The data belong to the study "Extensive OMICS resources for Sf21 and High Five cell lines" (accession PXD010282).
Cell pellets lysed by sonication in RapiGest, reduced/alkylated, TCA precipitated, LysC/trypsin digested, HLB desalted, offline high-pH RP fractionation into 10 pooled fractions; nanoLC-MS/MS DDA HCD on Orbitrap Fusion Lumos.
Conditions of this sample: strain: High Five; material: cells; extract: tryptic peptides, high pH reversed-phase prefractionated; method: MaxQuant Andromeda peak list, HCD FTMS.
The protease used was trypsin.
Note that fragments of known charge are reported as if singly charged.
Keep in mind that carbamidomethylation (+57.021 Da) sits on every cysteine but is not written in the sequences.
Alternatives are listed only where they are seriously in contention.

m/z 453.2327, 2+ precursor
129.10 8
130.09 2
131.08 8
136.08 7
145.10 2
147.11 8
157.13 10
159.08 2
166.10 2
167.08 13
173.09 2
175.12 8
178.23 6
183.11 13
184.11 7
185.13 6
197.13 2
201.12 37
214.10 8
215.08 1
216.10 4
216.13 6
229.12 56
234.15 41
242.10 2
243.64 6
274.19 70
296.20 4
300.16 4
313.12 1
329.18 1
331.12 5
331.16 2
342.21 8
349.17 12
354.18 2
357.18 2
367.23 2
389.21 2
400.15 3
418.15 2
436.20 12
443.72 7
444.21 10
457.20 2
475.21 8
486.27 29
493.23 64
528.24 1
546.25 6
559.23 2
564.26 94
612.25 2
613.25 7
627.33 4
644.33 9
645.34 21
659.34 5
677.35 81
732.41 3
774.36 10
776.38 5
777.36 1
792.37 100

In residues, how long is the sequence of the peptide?
9 residues.

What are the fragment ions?
147.11  y1
234.15  y2
349.17  y3
436.20  y4
493.23  y5
564.26  y6
677.35  y7
792.37  y8
229.12  b2
342.21  b3
129.10  y1-H2O
130.09  y1-NH3
216.13  y2-H2O
331.16  y3-H2O
475.21  y5-H2O
546.25  y6-H2O
659.34  y7-H2O
774.36  y8-H2O
201.12  a2
157.13  LA-CO internal
185.13  LA internal
216.10  AGS internal
300.16  DLA internal
329.18  LAGS internal
331.12  AGSD internal
357.18  DLAG internal

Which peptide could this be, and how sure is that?
IDLAGSDSK
P(correct): 99%

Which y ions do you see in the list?
y1, y2, y3, y4, y5, y6, y7 and y8.